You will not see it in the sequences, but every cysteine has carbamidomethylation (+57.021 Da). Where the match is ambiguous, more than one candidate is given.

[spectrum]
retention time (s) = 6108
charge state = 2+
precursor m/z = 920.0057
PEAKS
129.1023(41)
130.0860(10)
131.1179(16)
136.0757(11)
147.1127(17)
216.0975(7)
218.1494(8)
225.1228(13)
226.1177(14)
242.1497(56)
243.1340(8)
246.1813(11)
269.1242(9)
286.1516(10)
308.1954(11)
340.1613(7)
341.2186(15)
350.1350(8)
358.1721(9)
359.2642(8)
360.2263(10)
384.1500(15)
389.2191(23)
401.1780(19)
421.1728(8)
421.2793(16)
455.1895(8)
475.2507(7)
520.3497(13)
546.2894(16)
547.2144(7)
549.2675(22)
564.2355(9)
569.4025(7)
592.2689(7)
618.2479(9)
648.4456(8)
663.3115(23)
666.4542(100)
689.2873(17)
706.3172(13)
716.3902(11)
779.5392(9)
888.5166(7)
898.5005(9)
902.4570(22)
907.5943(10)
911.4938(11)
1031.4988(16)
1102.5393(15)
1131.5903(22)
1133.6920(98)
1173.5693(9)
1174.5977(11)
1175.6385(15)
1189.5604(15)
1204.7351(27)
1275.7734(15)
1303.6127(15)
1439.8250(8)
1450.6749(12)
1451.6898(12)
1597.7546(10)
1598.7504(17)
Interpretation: [Carbamyl]-NKDYAAPEGALPPLLVK
Assignment confidence: leaning, 75%
Other contenders: NK[Carbamyl]DYAAPEGALPPLLVK (doubtful, 15%)
Organism: Nematostella vectensis
Observed mass: 1837.997 Da
Assigned peaks, taking the likeliest candidate:
ion	m/z
y1	147.11
y2	246.18
y3	359.26
y5	569.40
y6	666.45
y7	779.54
y9	907.59
y11	1133.69
y12	1204.74
y13	1275.77
b2	286.15
b3	401.18
b4	564.24
b6	706.32
b11	1173.57
y1-18	129.10
y1-17	130.09
b2-17	269.12
b3-17	384.15
b4-17	547.21
b5-17	618.25
b6-17	689.29
parent-17^2+	911.49
int. GAL	242.15
int. LPP	308.20
int. DYA	350.14
int. DYAA	421.17
int. LPPL	421.28
int. PPLLV	520.35
immonium Y	136.08

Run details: Sample origin: Nematostella vectensis. Proteins were subjected to digestion with trypsin. The measurements used Q Exactive as the mass spectrometer and HCD for fragmentation.